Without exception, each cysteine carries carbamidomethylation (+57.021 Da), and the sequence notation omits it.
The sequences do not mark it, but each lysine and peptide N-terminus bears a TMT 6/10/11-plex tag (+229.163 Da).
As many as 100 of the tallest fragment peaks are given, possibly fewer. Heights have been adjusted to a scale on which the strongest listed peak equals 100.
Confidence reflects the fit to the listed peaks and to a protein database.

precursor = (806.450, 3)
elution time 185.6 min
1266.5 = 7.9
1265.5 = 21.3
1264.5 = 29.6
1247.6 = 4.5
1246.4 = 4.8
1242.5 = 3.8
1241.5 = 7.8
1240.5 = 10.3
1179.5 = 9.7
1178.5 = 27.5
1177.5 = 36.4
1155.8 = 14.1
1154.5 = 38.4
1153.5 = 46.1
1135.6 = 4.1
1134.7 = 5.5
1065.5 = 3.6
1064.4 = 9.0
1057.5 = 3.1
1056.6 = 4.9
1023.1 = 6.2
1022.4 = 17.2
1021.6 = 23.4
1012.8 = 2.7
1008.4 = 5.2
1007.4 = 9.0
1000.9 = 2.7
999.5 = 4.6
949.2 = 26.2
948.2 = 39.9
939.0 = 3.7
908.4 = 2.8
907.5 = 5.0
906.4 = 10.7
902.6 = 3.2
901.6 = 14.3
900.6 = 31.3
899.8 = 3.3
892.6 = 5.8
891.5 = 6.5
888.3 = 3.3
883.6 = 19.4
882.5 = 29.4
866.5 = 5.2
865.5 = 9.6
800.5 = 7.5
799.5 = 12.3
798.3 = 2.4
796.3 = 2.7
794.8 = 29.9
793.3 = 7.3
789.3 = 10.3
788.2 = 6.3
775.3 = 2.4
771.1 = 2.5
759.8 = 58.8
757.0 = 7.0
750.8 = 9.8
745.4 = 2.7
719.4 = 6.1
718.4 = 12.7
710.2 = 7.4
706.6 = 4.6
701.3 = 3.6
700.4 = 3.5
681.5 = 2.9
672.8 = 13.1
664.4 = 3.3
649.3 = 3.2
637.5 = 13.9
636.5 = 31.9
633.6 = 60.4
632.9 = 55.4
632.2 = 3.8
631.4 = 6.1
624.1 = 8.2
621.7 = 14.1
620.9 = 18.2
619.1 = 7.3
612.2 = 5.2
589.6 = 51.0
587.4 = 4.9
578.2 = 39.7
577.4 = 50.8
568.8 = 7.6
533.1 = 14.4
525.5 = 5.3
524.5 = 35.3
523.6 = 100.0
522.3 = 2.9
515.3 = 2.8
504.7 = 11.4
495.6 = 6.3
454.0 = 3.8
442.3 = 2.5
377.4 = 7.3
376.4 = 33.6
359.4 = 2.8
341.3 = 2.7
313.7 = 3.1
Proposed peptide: N[Deamidated]TFAEITGLSPGVTYLFK 0.85
Calculated monoisotopic mass: 2416.3296 Da
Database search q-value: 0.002
Taxon: Mus musculus
Order not fixed by the main ion series: N1-A4
Marked peaks: y2 (523.6) | b13++ (759.8) | b10++ (632.9) | b9++ (589.6) | y8++ (577.4) | y8 (1153.5) | b16++ (948.2) | y8 13C (1154.5) | b9 (1177.5) | y2 13C (524.5) | y1 (376.4) | y3 (636.5) | y5 (900.6) | b10 (1264.5) | y5-H2O or b15-H2O++ (882.5) | b9 13C (1178.5) | b17++ (1021.6) | b10 13C (1265.5) | y9++ (620.9) | y5 13C (901.6) | y3 13C (637.5) | y4 (799.5) | b6 (906.4) | y9 (1240.5) | b7 (1007.4) | b8 (1064.4) | b10-H2O++ (624.1) | y9 13C (1241.5) | y4 13C (800.5) | y1 13C (377.4) | b5 (793.3) | b7 13C (1008.4) | b6 13C (907.5) | y7 (1056.6) | y6 (999.5) | b8 13C (1065.5) | b4 (664.4) | y7 13C (1057.5)

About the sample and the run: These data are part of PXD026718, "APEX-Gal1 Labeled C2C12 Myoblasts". This one is from Mus musculus. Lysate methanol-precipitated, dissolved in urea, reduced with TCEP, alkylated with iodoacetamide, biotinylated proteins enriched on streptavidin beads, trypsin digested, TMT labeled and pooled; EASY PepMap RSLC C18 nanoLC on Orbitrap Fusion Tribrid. Experimental condition: strain: C2C12; material: myoblast cells; treatment: APEX-galectin-1 proximity labeling; extract: streptavidin enrichment of biotinylated proteins. Proteolysis was carried out with trypsin. Instrument: Orbitrap Fusion, CID. MS2 resolution: low (0.5 m/z tolerance).